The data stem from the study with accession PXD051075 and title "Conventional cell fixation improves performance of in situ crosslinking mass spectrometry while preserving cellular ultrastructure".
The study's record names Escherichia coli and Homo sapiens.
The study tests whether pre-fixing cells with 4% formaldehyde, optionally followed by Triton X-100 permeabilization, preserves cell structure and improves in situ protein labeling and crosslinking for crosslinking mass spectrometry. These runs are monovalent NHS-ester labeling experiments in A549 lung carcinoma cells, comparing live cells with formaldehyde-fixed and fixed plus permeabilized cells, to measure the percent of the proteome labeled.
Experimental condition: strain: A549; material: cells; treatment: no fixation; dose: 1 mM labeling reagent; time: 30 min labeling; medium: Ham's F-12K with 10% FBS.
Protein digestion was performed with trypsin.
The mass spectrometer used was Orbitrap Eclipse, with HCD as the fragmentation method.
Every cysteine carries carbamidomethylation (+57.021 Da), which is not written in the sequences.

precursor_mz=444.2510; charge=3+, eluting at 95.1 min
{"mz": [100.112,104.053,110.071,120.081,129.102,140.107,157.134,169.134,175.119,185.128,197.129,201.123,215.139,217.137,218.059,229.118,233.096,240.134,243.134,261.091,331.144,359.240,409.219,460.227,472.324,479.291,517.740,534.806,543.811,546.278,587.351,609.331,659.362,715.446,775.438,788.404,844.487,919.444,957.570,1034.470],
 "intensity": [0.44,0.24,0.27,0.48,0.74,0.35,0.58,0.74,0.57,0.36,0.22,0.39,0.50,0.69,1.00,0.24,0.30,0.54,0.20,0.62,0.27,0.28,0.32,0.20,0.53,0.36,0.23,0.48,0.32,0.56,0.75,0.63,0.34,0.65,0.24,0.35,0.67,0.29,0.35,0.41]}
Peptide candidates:
1) IMELEKDLALR: 99%
Elemental formula: C58H103N15O18S
Theoretical neutral mass: 1329.7326 Da
Mass error: -1.1 ppm
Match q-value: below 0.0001
Protein's organism: Homo sapiens
Peak annotations:
mz,ion
587.35,y5
217.14,a2
844.49,y7
715.45,y6
609.33,y10^2
175.12,y1
472.32,y4
534.81,y9-18^2
479.29,y8^2
957.57,y8
543.81,y9^2
359.24,y3
104.05,imm M
Probable co-eluting peptide: LALDMEIHAYR/3 at m/z 444.56, with b2 185.13, y3 409.22, y4 546.28, y5 659.36, y6 788.40, y7 919.44, y8 1034.47